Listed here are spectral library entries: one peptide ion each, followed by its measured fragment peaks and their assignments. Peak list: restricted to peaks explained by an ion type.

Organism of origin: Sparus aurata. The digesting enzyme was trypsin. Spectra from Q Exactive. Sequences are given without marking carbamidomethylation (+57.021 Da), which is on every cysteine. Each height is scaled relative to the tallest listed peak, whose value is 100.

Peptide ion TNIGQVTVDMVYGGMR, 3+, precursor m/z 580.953
136.075,58 "Y immonium";
143.117,17 "int IG-28";
158.091,6 "y1-17";
171.112,10 "int IG";
173.128,14 "int VT-28";
175.118,24 "y1";
183.112,6 "int VT-18";
186.086,7 "int GQ";
201.122,18 "int VT";
215.102,7 "int VD";
216.097,30 "b2";
219.079,5 "int DM-28";
228.133,5 "int NI";
247.074,7 "int DM";
278.112,5 "int YGG";
299.169,6 "int IGQ";
316.148,8 "int TVD";
329.180,8 "b3";
363.179,9 "y3";
368.191,5 "b4-18";
386.201,6 "b4";
403.174,8 "y4-17";
420.200,47 "y4";
497.233,5 "b5-17";
514.258,9 "b5";
566.235,7 "y5-17";
583.263,100 "y5";
596.301,7 "b6-17";
613.327,14 "b6";
682.330,24 "y6";
696.366,6 "b7-18";
813.369,17 "y7";
928.397,26 "y8";
928.472,9 "b9";
1027.464,8 "y9";
1128.512,5 "y10"
Conf.: 99%